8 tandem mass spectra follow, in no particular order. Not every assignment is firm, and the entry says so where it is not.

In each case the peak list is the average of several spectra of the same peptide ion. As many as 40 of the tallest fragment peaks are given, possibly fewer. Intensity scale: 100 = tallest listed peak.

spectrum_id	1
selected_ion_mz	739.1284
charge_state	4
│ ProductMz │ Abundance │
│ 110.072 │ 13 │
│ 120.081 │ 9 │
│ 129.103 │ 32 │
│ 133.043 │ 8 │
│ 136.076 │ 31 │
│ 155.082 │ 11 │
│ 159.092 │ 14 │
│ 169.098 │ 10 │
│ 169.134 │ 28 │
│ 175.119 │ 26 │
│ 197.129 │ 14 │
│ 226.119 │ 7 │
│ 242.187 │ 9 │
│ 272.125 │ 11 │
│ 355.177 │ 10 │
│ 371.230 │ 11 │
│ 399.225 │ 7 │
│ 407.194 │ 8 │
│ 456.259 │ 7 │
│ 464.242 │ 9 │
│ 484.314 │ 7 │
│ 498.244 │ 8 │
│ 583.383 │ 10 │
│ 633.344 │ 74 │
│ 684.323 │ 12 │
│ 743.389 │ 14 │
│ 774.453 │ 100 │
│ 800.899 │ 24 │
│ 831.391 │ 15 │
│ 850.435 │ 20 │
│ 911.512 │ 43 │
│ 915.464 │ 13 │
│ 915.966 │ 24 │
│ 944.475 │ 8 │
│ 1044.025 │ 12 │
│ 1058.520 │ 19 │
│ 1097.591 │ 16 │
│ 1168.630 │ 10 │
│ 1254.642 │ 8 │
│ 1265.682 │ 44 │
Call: LKEIVEEC(cam)GPVVDGYPAWHPFLLER
Conf.: 0.99
Identified fragments: y6 774.453, y10++ 633.344, y10 1265.682, y7 911.512, imm(Y) 136.076, internal PV-CO 169.134, y1 175.119, y13++ 800.899, y14++ 850.435, b9 1058.520, y8 1097.591, imm(W) 159.092, internal PV 197.129, y12++ 743.389, imm(H) 110.072, b3 371.230, internal VDG 272.125, internal GP 155.082, internal PA 169.098, b5 583.383, internal PAW 355.177, y9 1168.630, b2 242.187, imm(F) 120.081, imm(C(cam)) 133.043, b11 1254.642, b4 484.314, y7++ 456.259

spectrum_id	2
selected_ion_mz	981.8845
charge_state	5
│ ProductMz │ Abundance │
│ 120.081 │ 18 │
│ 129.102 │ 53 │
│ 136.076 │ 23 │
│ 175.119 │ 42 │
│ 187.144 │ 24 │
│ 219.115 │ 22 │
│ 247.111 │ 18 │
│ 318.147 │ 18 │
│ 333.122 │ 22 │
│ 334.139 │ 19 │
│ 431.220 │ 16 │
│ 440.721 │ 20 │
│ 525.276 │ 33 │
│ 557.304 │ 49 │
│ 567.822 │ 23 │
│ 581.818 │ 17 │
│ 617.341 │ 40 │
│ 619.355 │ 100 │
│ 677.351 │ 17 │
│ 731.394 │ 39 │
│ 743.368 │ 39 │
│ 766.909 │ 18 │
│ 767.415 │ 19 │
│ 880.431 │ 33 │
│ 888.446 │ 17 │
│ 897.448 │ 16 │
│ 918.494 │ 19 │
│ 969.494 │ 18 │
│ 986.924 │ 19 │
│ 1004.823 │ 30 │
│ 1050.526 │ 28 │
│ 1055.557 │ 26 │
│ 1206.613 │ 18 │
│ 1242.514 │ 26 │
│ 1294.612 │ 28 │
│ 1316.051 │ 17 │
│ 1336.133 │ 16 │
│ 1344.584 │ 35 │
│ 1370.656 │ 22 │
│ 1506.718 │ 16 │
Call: KLNNQGHSIGIALDAC(cam)TVPAAGKPSFTLADN(deam)EMEFGVGIHGEPGIDR
Conf.: 0.90
Identified fragments: y5 557.304, y1 175.119, b12++ 617.341, y7 743.368, b14++ 731.394, b10++ 525.276, y8 880.431, y10 1050.526, internal AC(cam)T 333.122, y8++ 440.721, b15++ iso1 767.415, y18++ 986.924, internal EFG 334.139, y12 1206.613, b15++ 766.909, imm(F) 120.081, b17-H2O++ 888.446, y13++ 677.351, b11++ 581.818, b8-H2O++ 431.220, b17++ 897.448

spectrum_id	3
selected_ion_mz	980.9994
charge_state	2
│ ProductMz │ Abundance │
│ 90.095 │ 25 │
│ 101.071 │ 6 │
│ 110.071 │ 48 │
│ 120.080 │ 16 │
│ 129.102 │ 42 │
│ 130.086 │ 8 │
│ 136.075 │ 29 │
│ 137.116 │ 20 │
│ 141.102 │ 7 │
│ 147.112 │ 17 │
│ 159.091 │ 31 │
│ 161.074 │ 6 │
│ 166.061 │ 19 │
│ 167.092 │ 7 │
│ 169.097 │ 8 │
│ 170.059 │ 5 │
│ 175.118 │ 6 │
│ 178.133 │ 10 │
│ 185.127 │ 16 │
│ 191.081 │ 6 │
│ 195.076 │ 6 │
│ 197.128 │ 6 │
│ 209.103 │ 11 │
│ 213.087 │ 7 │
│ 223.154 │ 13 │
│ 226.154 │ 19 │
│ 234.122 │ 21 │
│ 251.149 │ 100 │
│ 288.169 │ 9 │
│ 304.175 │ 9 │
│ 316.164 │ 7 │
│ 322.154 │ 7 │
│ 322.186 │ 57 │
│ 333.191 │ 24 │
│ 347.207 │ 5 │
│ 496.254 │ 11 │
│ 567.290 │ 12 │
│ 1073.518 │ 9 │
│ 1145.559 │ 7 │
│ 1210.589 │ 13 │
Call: LHAPKGKDFDDAVAYWK
Conf.: 0.90
Protein's organism: Escherichia coli
Identified fragments: b2 251.149, b3 322.186, imm(H) 110.071, y1-H2O 129.102, imm(W) 159.091, imm(Y) 136.075, y2 333.191, internal PK 226.154, y1 147.112, imm(F) 120.080, a2 223.154, y4 567.290, internal HA 209.103, y3 496.254, b3-H2O 304.175, y1-NH3 130.086, internal AP 169.097, internal AP-CO 141.102, y2-NH3 316.164

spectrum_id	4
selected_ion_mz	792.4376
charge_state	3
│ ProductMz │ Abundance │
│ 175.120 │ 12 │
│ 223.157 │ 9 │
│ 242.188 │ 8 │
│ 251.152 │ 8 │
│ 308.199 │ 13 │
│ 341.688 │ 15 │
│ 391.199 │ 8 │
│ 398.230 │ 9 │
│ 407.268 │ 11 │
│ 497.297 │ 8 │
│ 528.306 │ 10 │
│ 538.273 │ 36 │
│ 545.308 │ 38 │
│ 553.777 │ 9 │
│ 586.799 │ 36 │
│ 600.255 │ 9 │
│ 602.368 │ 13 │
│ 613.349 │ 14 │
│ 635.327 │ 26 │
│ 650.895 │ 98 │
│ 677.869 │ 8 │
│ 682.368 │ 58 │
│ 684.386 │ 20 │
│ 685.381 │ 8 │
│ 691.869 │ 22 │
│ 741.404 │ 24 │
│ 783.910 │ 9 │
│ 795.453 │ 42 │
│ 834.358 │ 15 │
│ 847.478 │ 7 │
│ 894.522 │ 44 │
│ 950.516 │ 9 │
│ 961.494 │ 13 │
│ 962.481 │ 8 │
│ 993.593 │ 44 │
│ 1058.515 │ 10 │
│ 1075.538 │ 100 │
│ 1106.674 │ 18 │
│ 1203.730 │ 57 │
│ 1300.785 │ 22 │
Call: LKYAHAGGYNPPIVVIHGNQVK
Conf.: 0.99
Protein's organism: Escherichia coli
Identified fragments: b10 1075.538, y12++ 650.895, y6 682.368, y11 1203.730, y8 894.522, y9 993.593, y7 795.453, y5 545.308, b11++ 586.799, b10++ 538.273, b12++ 635.327, b7 741.404, y12 1300.785, b13++ 691.869, b6 684.386, y10 1106.674, y6++ 341.688, b5 613.349, b9 961.494, y11++ 602.368, internal PPI 308.199, internal PPIV 407.268, b10-NH3 1058.515, y18++ 950.516, y7++ 398.230, internal IH-CO 223.157, b2 242.188, internal IH 251.152, y9++ 497.297, b6 iso1 685.381, b16++ 847.478

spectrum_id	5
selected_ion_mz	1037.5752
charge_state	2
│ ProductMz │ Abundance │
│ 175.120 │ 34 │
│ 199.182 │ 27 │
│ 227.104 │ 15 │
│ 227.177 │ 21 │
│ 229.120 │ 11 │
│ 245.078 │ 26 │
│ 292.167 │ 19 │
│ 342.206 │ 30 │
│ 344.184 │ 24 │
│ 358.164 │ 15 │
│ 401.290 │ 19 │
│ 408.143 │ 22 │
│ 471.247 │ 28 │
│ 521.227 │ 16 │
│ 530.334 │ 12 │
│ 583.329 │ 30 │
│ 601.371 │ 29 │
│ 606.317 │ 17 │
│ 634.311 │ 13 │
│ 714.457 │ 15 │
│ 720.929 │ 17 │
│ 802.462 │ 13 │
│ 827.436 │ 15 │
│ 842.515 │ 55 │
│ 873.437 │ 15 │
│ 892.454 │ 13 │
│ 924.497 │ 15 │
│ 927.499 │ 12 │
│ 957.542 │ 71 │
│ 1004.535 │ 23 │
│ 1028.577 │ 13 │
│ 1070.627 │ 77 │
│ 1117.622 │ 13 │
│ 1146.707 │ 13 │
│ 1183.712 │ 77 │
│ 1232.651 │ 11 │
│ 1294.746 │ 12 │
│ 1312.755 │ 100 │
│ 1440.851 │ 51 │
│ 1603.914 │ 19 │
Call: LLDEYKELLDQIAELLR
Conf.: 0.99
Protein's organism: Escherichia coli
Identified fragments: y11 1312.755, y9 1070.627, y10 1183.712, y8 957.542, y7 842.515, y12 1440.851, y1 175.120, b3 342.206, y5 601.371, b4 471.247, a2 199.182, internal DE 245.078, b8 1004.535, internal DEY 408.143, b2 227.177, y3 401.290, internal YK 292.167, y13 1603.914, y12++ 720.929, a5 606.317, internal LDEY 521.227, internal LDE 358.164, b7-H2O 873.437, y15++ 924.497, y6 714.457, b5 634.311, y13++ 802.462, b9 1117.622, parent-H2O++ 1028.577, y11-H2O 1294.746, y4 530.334, b10 1232.651, internal LD 229.120

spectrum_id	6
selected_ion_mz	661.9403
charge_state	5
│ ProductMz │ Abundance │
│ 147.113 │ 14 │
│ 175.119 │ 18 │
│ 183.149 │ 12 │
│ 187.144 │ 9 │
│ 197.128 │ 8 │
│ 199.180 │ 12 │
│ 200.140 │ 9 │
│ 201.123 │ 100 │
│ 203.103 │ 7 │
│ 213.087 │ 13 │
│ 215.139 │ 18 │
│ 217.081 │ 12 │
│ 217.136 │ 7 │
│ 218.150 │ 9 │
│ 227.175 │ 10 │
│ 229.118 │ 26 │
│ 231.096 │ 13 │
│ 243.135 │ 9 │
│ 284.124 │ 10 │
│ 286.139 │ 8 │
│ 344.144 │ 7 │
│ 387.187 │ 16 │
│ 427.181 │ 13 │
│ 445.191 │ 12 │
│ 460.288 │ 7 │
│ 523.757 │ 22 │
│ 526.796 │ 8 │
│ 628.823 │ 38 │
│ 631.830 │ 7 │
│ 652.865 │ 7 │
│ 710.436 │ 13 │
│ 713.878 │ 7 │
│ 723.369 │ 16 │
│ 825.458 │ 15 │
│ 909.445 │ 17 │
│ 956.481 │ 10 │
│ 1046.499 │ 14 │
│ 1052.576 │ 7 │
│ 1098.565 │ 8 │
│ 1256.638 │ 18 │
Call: LEN(deam)SLGGIKDM(ox)GGLPDALFVIDADHEHIAIK
Conf.: 0.60
Lower-ranked matches: anything else, probability 0.40
Identified fragments: a2 215.139, y1 147.113, y6 710.436, b4-H2O 427.181, b4 445.191, b2 243.135

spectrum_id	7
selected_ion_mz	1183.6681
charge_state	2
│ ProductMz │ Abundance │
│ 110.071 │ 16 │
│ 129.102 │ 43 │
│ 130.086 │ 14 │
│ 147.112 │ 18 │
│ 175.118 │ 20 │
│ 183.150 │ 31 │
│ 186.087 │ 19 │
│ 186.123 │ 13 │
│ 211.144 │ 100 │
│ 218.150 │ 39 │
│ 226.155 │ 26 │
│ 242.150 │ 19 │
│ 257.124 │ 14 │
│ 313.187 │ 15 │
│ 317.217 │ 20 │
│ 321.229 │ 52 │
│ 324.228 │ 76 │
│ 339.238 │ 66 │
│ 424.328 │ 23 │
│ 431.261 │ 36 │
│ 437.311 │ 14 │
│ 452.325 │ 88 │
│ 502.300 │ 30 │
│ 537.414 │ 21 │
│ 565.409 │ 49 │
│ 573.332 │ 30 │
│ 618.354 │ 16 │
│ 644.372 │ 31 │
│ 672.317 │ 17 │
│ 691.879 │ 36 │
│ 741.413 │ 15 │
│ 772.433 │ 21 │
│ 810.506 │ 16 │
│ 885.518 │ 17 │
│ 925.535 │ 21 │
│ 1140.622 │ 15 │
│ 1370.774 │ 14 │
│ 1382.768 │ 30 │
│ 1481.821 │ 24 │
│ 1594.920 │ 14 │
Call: KPLIISGTN(deam)AGSLEVIQAAANVAK
Conf.: 0.98
Protein's organism: Escherichia coli
Identified fragments: internal PL 211.144, b4 452.325, internal PLI 324.228, b3 339.238, b3-H2O 321.229, b5 565.409, y1-H2O 129.102, y2 218.150, b14++ 691.879, y4 431.261, y7 644.372, internal PL-CO 183.150, y5 502.300, y6 573.332, b14 1382.768, b2 226.155, b15 1481.821, a4 424.328, b9 925.535, a5 537.414, y8 772.433, y3 317.217, internal IQ 242.150, internal AN 186.087, y1 147.112, y9 885.518, b13-H2O++ 618.354, b8 810.506, b15++ 741.413, internal IQA 313.187, b12 1140.622, b16 1594.920, y14 1370.774, y1-NH3 130.086, internal PLII 437.311, internal AAN 257.124

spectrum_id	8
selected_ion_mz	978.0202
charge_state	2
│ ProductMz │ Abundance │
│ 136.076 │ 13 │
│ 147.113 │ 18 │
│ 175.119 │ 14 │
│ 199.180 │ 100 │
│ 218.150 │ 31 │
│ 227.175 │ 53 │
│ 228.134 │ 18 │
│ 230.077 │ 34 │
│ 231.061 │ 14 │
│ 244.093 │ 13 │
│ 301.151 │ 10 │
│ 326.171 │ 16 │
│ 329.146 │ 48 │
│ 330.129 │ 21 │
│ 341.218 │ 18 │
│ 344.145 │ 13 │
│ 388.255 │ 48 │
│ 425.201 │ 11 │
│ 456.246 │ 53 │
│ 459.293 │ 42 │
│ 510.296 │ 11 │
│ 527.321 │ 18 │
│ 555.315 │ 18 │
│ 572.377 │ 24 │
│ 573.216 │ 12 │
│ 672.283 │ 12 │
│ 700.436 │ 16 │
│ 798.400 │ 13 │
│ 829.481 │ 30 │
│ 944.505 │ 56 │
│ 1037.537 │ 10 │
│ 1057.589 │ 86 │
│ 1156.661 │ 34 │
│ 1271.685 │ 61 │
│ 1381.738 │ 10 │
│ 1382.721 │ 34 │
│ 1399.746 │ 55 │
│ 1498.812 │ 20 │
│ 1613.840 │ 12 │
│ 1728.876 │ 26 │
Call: LIN(deam)DVQDVLDEQLAGLAK
Conf.: 0.99
Protein's organism: Escherichia coli
Identified fragments: a2 199.180, y10 1057.589, y12 1271.685, y9 944.505, y13 1399.746, b2 227.175, internal QDVL 456.246, y4 388.255, y5 459.293, y13-NH3 1382.721, y11 1156.661, y2 218.150, y8 829.481, y16 1728.876, y6 572.377, internal N(deam)DV 330.129, y14 1498.812, internal VQ 228.134, y1 147.113, y7 700.436, internal N(deam)D 231.061, internal IN(deam)D 344.145, internal QD 244.093, y15 1613.840, y13-H2O 1381.738

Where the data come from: Source organism: Escherichia coli. Acquired with HCD fragmentation.